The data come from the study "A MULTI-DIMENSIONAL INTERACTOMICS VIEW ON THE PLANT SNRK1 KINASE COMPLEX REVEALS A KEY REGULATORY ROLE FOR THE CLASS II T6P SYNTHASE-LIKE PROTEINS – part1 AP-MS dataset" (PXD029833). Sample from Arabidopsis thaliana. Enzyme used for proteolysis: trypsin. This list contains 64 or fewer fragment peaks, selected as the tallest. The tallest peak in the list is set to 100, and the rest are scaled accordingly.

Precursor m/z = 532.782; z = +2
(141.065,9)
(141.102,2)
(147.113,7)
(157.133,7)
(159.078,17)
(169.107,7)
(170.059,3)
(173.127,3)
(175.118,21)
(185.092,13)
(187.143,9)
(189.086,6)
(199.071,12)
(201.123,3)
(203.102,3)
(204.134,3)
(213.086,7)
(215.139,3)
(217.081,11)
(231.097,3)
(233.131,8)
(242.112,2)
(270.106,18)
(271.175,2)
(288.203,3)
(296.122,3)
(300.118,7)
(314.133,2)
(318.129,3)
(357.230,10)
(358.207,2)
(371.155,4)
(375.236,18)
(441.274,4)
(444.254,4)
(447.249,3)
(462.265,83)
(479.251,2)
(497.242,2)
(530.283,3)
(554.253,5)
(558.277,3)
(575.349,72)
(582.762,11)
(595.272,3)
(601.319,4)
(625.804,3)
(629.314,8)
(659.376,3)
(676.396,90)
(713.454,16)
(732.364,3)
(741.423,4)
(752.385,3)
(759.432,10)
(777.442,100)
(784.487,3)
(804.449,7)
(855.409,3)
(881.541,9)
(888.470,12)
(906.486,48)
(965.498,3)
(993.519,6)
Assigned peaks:
y1 175.118
y2 288.203
y3 375.236
y4 462.265
y5 575.349
y6 676.396
y7 777.442
y8 906.486
y9 993.519
b2 159.078
y2-NH3 271.175
y3-NH3 358.207
y4-H2O 444.254
y6-NH3 659.376
y7-H2O 759.432
y8-H2O 888.470
b2-H2O 141.065
b3-H2O 270.106
b4-H2O 371.155
internal LS-CO 173.127
internal TT-H2O 185.092
internal TL-CO 187.143
internal SE-CO 189.086
internal SE-H2O 199.071
internal LS 201.123
internal TT 203.102
internal ET-H2O 213.086
internal TL 215.139
internal SE 217.081
internal ET 231.097
internal SET-H2O 300.118
internal SET 318.129
Peptide call: ASETTLSSLR
Conf.: 99%
PTMs: none
Formula: C43H77N13O18
Monoisotopic mass: 1063.5510 Da
Matched intensity: 79%
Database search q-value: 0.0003
Neutral mass: 1063.549 Da